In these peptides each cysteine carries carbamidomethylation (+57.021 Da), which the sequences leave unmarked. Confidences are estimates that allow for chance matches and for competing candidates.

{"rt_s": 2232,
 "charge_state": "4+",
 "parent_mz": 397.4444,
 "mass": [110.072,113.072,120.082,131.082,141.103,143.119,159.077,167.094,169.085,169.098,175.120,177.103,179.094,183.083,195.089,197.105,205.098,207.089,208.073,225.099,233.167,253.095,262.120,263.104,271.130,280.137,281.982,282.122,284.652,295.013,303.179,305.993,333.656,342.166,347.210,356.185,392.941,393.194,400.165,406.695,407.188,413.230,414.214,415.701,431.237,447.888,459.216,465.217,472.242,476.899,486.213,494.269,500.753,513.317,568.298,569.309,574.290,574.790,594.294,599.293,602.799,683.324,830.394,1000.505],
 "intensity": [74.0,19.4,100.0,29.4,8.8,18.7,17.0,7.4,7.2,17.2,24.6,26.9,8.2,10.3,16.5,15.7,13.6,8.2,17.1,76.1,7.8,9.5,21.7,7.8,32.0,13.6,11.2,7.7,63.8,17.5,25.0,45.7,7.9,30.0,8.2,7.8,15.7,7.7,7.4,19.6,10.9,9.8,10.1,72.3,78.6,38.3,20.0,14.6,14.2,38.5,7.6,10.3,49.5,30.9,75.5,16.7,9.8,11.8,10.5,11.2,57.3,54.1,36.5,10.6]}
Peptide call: GTSHGFGLFDHQQR (prob. 99%)
Mods: none
Chemical formula: C69H99N23O21
Monoisotopic mass: 1585.7386 Da
Error: +6.2 ppm
Intensity explained: 77%
Order taken from the database: G1-T2
Matched peaks: 175.120 = y1 | 303.179 = y2 | 431.237 = y3 | 568.298 = y4 | 284.652 = y4^2+ | 683.324 = y5 | 342.166 = y5^2+ | 830.394 = y6 | 415.701 = y6^2+ | 472.242 = y7^2+ | 1000.505 = y8 | 500.753 = y8^2+ | 574.290 = y9^2+ | 602.799 = y10^2+ | 447.888 = y11^3+ | 476.899 = y12^3+ | 159.077 = b2 | 413.230 = y3-H2O | 414.214 = y3-NH3 | 333.656 = y5-NH3^2+ | 406.695 = y6-H2O^2+ | 407.188 = y6-NH3^2+ | 183.083 = b4-H2O^2+ | 131.082 = a2 | 392.941 = precursor-H2O^4+ | 167.094 = internal HG-CO | 177.103 = internal GF-CO | 195.089 = internal HG | 197.105 = internal SH-CO | 205.098 = internal GF | 207.089 = internal SH-H2O | 225.099 = internal SH | 253.095 = internal DH | 262.120 = internal GFG | 263.104 = internal FD | 282.122 = internal SHG | 400.165 = internal FDH | 110.072 = immonium H | 120.082 = immonium F | 393.194 = precursor-H2O^4+ 13C | 574.790 = y9^2+ 13C

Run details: This sample is of Homo sapiens origin. The experiment used HCD for fragmentation.